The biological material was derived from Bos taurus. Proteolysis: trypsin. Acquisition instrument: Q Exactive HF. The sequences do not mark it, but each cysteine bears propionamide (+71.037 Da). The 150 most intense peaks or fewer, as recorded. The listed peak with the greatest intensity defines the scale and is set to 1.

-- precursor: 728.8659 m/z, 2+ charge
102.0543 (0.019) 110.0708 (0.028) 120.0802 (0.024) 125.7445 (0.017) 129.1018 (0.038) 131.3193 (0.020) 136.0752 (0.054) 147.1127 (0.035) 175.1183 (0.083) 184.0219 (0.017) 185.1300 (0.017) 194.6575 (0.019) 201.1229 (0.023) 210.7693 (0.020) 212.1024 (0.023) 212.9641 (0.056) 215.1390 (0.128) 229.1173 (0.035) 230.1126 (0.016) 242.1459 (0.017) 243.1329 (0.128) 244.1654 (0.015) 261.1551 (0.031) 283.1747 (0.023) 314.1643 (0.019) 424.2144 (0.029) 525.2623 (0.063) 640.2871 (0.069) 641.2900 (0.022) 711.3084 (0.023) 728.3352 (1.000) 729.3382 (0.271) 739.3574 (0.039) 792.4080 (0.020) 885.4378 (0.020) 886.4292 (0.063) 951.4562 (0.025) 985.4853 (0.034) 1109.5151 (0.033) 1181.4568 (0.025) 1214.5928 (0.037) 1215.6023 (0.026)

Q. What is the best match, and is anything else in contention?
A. LEAGTVFVN(+0.98)TYNK (99%)

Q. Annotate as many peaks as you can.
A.
m/z 215.1390: a2
m/z 243.1329: b2
m/z 640.2871: y5
m/z 525.2623: y4
m/z 886.4292: y7
m/z 136.0752: Imm-Y
m/z 739.3574: y6
m/z 129.1018: y1-H2O
m/z 1214.5928: y11
m/z 147.1127: y1
m/z 985.4853: y8
m/z 261.1551: y2
m/z 424.2144: y3
m/z 1215.6023: y11 13C
m/z 120.0802: Imm-F
m/z 201.1229: internal TV
m/z 212.1024: internal AGT-H2O
m/z 641.2900: y5 13C
m/z 314.1643: b3
m/z 102.0543: Imm-E
m/z 230.1126: internal AGT

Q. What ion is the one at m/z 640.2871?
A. It is y5 at m/z 640.2871: the last 5 residues (NTYNK), charge 1+.

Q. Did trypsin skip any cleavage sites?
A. The peptide contains none.

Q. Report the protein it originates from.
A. 10-formyltetrahydrofolate dehydrogenase (ALDH1L1, E1BMG9), residues 853 to 865.

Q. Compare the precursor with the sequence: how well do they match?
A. The error is -5.0 ppm, given a calculated m/z of 728.8696.